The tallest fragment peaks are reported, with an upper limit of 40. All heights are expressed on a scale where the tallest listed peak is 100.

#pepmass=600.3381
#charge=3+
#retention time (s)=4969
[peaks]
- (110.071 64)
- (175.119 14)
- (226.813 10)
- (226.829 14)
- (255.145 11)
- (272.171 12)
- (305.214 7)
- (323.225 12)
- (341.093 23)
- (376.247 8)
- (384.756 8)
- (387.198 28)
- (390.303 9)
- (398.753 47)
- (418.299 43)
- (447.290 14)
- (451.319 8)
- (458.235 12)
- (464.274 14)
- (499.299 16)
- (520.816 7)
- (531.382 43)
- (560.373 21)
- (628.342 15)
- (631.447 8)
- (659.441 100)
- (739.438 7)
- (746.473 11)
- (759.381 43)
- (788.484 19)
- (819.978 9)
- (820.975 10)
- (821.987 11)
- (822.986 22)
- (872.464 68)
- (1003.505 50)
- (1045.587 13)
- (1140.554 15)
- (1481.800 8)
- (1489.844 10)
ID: [+304.2071]-ILQHMIMENIPR, probability 99%
PTMs: a TMTpro tag on the N-terminus
Theoretical neutral mass: 1797.9918 Da
Intensity explained: 68%
Bond coverage: 10 of 11
Order taken from the database: N9-I10
Matched peaks:
659.441: b3
872.464: y7
110.071: immonium H
1003.505: y8
398.753: b4^2
531.382: b2
759.381: y6
418.299: b1
499.299: y4
628.342: y5
1140.554: y9
464.274: b5^2
175.119: y1
272.171: y2
255.145: y2-NH3
390.303: a1
631.447: a3
305.214: intact tag
520.816: b6^2

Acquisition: Cleaved with trypsin. Instrument of acquisition: Orbitrap Fusion Lumos.